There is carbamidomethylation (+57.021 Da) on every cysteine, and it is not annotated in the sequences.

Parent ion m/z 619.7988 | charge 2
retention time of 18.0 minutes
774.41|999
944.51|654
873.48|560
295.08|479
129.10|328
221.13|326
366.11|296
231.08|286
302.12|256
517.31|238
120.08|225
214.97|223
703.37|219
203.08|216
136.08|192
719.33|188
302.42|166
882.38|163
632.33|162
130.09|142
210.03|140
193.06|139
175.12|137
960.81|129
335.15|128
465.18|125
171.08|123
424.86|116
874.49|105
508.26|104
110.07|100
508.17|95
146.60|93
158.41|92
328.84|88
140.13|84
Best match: M(ox)M(ox)AVAADTLQR - 0.99
Modified residues: oxidation on M1 and oxidation on M2
Elemental formula: C49H87N15O18S2
Calculated monoisotopic mass: 1237.5795 Da
Precursor mass error: +2.9 ppm
Explained intensity: 54%
Bond coverage: 7 of 10
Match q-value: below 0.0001
Source protein: Beta-Ala-His dipeptidase (CNDP1, Q96KN2)
Species: Homo sapiens
Residues the ladder does not order: T8-Q10
Identified fragments: y(7) at 774.41; y(9) at 944.51; y(8) at 873.48; b(2) at 295.08; b(3) at 366.11; b(2)-CH4SO at 231.08; b(3)-CH4SO at 302.12; y(4) at 517.31; y(6) at 703.37; y(5) at 632.33; y(1) at 175.12; b(4) at 465.18

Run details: Sample origin: Homo sapiens. Sample details: material: synovial fluid; clinical group: knee osteoarthritis. Proteolysis was carried out with trypsin. The mass spectrometer used was Q Exactive HF-X, with HCD as the fragmentation method.